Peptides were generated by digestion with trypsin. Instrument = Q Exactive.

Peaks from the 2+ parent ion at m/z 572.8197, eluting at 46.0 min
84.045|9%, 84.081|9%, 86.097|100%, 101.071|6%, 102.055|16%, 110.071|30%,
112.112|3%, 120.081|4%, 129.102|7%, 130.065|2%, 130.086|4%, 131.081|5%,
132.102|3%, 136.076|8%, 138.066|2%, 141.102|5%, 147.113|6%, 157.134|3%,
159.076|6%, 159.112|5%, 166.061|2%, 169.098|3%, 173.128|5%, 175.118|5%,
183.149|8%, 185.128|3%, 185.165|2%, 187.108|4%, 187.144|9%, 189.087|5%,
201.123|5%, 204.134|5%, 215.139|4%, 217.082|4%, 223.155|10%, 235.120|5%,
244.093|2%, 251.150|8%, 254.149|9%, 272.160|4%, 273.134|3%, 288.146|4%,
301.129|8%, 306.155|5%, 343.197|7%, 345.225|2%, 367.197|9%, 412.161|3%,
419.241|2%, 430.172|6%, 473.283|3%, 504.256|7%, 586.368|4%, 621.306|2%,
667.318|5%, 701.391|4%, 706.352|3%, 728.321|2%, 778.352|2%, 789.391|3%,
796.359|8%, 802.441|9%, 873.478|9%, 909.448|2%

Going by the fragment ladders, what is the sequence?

The precursor at m/z 572.8197, charge 2+, has a neutral mass of 1143.625 Da.

The y ions, taken from the C-terminus, build up from water plus a proton (19.018):
y1 175.118: +156.100 = R
y3 345.225: +170.107 = a gap consistent with A + V, or G + L/I
y4 473.283: +128.058 = Q
y5 586.368: +113.085 = L/I
y6 701.391: +115.023 = D
y7 802.441: +101.050 = T
y8 873.478: +71.037 = A
From the final y ion to the full peptide (MH+): 271.15 = a gap, not read here

Here is the b series, read from the N-terminus and starting from a proton (1.007):
b2 159.076: +158.069 = a gap consistent with A + S, or G + T
b3 272.160: +113.084 = L/I
b4 343.197: +71.037 = A

Result: <158.069>LATDLQ<170.107>R, incomplete where a mass is shown. I and L are not distinguished.

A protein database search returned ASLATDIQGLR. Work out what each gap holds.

AS weighs 158.069, for the gap of 158.069.
GL weighs 170.106, for the gap of 170.107.
Total: 1143.625 Da calculated, 1143.625 Da from the precursor.

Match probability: 99%
Marked peaks:
* 175.118 = y1 +R
* 345.225 = y3 +GL
* 473.283 = y4 +Q
* 586.368 = y5 +I
* 701.391 = y6 +D
* 802.441 = y7 +T
* 873.478 = y8 +A
* 159.076 = b2 +AS
* 272.160 = b3 +L
* 343.197 = b4 +A
* 254.149 = b3-H2O
* 131.081 = a2
* 84.045 = imm(Q-NH3)
* 86.097 = imm(L/I)
* 101.071 = imm(Q)